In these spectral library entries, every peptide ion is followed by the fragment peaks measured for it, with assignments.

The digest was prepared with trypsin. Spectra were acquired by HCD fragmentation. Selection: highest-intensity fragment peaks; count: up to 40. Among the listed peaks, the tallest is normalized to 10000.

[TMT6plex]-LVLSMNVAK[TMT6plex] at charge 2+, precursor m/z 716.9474
173.149 [420]; 176.158 [679]; 186.152 [409]; 188.158 [789]; 219.079 [249] (int. SM); 230.169 [10000] (intact tag); 315.258 [2771] (a(1)+); 333.121 [438] (int. SMN)
342.268 [268]; 343.252 [5820] (b(1)+); 376.273 [2114] (y(1)+); 414.325 [1379] (a(2)+); 432.189 [272] (int. SMNV); 441.337 [262]; 442.320 [4524] (b(2)+); 447.310 [2688] (y(2)+)
527.409 [385] (a(3)+); 546.377 [912] (y(3)+); 555.403 [2150] (b(3)+); 614.440 [289] (a(4)+); 624.424 [528] (b(4)-H2O+); 642.435 [2169] (b(4)+); 643.393 [269] (y(4)-NH3+); 660.419 [1161] (y(4)+)
745.478 [430] (a(5)+); 755.464 [482] (b(5)-H2O+); 773.473 [1008] (b(5)+); 791.458 [825] (y(5)+); 859.522 [478] (a(6)+); 878.490 [1660] (y(6)+); 887.516 [2195] (b(6)+); 958.591 [269] (a(7)+)
986.584 [789] (b(7)+); 991.574 [1205] (y(7)+); 1057.617 [379] (b(8)+); 1090.642 [820] (y(8)+); 1203.723 [316]; 1274.764 [376]; 1275.758 [1057]; 1277.774 [544]
Estimated probability: 0.99

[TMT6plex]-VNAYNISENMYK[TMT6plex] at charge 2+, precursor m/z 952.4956
136.075 [620] (immonium Y); 173.148 [378]; 176.158 [544]; 188.158 [718]; 230.168 [10000] (intact tag); 301.242 [2576] (a(1)+); 329.236 [2732] (b(1)+); 349.148 [377] (int. NAY)
376.273 [3125] (y(1)+); 415.284 [472] (a(2)+); 443.278 [3481] (b(2)+); 463.190 [337] (int. NAYN); 486.320 [2031] (a(3)+); 514.315 [3247] (b(3)+); 539.335 [2585] (y(2)+); 649.382 [1367] (a(4)+)
670.374 [1538] (y(3)+); 677.377 [2871] (b(4)+); 763.424 [920] (a(5)+); 767.390 [341] (y(4)-NH3+); 784.416 [2046] (y(4)+); 791.418 [5659] (b(5)+); 876.507 [928] (a(6)+); 904.501 [2085] (b(6)+)
913.457 [950] (y(5)+); 943.982 [1210] (prec-NH3++); 991.533 [1091] (b(7)+); 1000.489 [3333] (y(6)+); 1113.572 [1141] (y(7)+); 1120.574 [1076] (b(8)+); 1227.614 [1383] (y(8)+); 1234.617 [1715] (b(9)+)
1365.656 [610] (b(10)+); 1390.676 [841] (y(9)+); 1461.713 [530] (y(10)+); 1575.754 [908] (y(11)+); 1729.833 [444]; 1745.856 [367]; 1746.856 [1298]; 1748.866 [768]
Estimated probability: 0.99